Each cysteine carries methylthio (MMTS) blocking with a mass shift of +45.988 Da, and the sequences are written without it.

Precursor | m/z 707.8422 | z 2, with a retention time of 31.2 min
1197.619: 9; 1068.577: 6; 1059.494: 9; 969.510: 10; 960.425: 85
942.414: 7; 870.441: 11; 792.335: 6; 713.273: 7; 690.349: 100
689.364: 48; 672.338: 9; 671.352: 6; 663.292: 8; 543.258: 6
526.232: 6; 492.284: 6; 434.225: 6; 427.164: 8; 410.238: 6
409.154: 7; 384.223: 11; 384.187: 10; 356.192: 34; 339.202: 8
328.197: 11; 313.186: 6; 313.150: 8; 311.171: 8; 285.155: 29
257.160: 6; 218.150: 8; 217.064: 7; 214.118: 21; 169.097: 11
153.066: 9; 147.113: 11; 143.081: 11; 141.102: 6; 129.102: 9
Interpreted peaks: 129.102 [y(1)-H2O], 141.102 [internal PA-CO], 143.081 [b(2)], 147.113 [y(1)], 169.097 [internal PA], 214.118 [b(3)], 257.160 [a(4)], 285.155 [b(4)], 313.186 [internal AAAV], 328.197 [a(5)], 339.202 [internal AAVP], 356.192 [b(5)], 434.225 [y(4)], 663.292 [y(7)], 792.335 [y(8)], 942.414 [y(10)-H2O], 960.425 [y(10)], 1059.494 [y(11)]
Interpretation: AAAAAVPAEGGDGETK (near certain, 99%)
Mods: none; Calculated mass: 1413.6736 Da; Mass error: -2.6 ppm; Intensity explained: 48%; Bonds covered: 9 of 15; From protein: Lysine--tRNA ligase (AXG93_1862s1350, A0A176W7Y4); Residues: 16-31; Peptide ends: one end was not made by the enzyme

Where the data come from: The specimen is from Marchantia polymorpha. Proteolysis was carried out with trypsin. Instrument: Orbitrap Exploris 480, HCD.